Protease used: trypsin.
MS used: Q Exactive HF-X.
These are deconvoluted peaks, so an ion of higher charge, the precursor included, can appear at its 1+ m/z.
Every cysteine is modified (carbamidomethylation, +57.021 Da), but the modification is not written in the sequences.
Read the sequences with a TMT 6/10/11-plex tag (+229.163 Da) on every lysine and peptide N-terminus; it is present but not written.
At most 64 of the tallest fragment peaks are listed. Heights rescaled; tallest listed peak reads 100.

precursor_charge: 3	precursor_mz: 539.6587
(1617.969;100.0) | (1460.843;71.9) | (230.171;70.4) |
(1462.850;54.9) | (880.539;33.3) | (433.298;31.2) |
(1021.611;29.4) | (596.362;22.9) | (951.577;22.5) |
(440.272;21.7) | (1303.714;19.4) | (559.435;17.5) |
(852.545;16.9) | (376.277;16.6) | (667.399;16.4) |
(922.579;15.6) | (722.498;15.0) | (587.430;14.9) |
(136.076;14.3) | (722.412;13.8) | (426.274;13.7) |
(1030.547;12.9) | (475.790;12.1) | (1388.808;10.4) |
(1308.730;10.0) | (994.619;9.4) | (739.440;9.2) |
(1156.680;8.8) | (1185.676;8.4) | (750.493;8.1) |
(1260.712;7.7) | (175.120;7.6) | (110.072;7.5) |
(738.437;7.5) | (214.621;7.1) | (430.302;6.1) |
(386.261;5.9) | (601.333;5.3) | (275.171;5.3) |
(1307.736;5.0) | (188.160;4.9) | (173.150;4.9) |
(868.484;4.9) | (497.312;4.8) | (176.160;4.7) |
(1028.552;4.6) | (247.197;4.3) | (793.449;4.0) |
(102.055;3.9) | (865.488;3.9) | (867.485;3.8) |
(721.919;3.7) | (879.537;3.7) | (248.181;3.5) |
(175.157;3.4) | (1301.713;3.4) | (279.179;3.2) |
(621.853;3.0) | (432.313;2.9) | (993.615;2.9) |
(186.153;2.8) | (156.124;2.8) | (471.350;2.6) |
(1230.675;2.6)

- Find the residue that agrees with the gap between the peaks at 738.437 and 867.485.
  The gap is 129.048, which matches glutamate (E), residue mass 129.043.

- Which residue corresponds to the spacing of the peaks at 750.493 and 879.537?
  Taking the difference yields 129.044, in agreement with glutamate (E), residue mass 129.043.

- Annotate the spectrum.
  intact tag at 230.171; y2 at 433.298; b5 at 1021.611; y3 at 596.362; b3 2+ at 440.272; a1 at 559.435; y1 at 376.277; y4 at 667.399; a2 at 722.498; b1 at 587.430; Y immonium at 136.076; y7 at 1030.547; b4 2+ at 475.790; b2 at 750.493; y5 at 738.437; E immonium at 102.055; y6 at 867.485; b3 at 879.537; a5 at 993.615

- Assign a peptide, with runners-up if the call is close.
  KYEAAYGK [0.99]

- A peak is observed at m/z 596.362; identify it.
  m/z 596.362 is assigned as y3, that is, the last 3 residues (YGK), charge 1+.